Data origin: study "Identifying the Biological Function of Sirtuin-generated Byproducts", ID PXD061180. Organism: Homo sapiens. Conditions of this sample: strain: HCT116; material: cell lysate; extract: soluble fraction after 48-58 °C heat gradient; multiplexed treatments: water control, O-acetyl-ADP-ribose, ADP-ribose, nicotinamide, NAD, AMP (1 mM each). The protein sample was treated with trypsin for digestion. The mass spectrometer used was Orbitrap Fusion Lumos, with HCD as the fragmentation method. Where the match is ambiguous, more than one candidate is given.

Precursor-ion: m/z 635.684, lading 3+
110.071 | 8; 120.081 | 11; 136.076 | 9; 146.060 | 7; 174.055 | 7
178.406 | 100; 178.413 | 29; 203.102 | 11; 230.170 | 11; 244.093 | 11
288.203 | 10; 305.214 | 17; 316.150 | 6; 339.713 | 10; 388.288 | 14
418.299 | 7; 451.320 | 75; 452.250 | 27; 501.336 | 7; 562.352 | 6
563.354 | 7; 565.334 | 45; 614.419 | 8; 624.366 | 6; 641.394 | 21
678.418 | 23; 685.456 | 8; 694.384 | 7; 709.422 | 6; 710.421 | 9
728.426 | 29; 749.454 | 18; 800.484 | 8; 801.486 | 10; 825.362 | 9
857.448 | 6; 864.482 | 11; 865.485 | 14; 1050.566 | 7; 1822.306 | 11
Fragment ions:
y1	451.320
b2	565.334
y3	728.426
b1	452.250
b3	678.418
y2	641.394
b4	749.454
whole tag	305.214
internal DQ	244.093
b5	864.482
y3-18	710.421
b3-64	614.419
b4-64	685.456
b5-64	800.484
b2-64	501.336
y2-17	624.366
Possible peptides:
1. [TMTpro]-M[Oxidation]LLADQGQSW[Trp->Kynurenin]K[TMTpro] [fairly high, 90%]
Chemical formula: C71[13C]14H139N17[15N]4O25S
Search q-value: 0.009
Source protein: Glutathione S-transferase P (GSTP1, P09211)
Position in protein: 20-30
Order not fixed by the main ion series: Q6-Q8